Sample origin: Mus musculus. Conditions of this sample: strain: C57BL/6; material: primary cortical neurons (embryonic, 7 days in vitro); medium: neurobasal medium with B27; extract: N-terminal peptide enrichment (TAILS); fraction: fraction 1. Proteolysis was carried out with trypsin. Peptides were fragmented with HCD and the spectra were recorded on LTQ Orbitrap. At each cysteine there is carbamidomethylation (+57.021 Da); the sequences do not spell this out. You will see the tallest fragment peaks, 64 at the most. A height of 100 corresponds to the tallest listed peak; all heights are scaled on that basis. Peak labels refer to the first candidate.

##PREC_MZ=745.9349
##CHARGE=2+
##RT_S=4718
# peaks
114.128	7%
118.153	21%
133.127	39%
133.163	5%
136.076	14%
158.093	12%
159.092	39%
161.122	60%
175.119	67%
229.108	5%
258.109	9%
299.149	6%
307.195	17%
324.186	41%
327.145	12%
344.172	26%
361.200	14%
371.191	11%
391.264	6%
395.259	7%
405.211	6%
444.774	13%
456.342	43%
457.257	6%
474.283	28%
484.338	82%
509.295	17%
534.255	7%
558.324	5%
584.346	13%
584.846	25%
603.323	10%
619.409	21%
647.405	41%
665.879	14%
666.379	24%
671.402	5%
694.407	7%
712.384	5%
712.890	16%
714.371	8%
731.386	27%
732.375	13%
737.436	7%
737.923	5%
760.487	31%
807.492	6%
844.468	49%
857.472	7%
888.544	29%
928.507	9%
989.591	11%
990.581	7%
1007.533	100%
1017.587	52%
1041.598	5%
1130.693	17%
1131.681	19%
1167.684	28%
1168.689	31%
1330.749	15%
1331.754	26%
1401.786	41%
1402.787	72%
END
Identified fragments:
  175.119 y1
  361.200 y2
  474.283 y3
  603.323 y4
  731.386 y5
  844.468 y6
  1007.533 y7
  1167.684 y8
  584.346 y8++
  1330.749 y9
  665.879 y9++
  1401.786 y10
  161.122 b2
  324.186 b3
  484.338 b4
  647.405 b5
  760.487 b6
  888.544 b7
  444.774 b7++
  1017.587 b8
  509.295 b8++
  158.093 y1-NH3
  344.172 y2-NH3
  457.257 y3-NH3
  133.127 a2
  456.342 a4
  619.409 a5
  989.591 a8
  258.109 int(QE)
  371.191 int(IQE)
  395.259 int(AYK[+32.0564])
  405.211 int(YIQ)
  534.255 int(YIQE)
  558.324 int(AYK[+32.0564]Y)
  136.076 imm(Y)
  159.092 imm(W)
  1168.689 y8 iso1
Putative peptide: [+32.0564]-GAYK[+32.0564]YIQELWR (90%)
Mods: a deuterated dimethyl label on the N-terminus and a deuterated dimethyl label on K4; Molecular formula: C72H99[2H]8N17O17; Precursor error: +1.3 ppm; Bonds covered: 10 of 10; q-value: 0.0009; From protein: Large ribosomal subunit protein eL15 (Rpl15, Q9CZM2); Location: 2-12; Species: Mus musculus; Observed mass: 1489.855 Da; Order taken from the database: none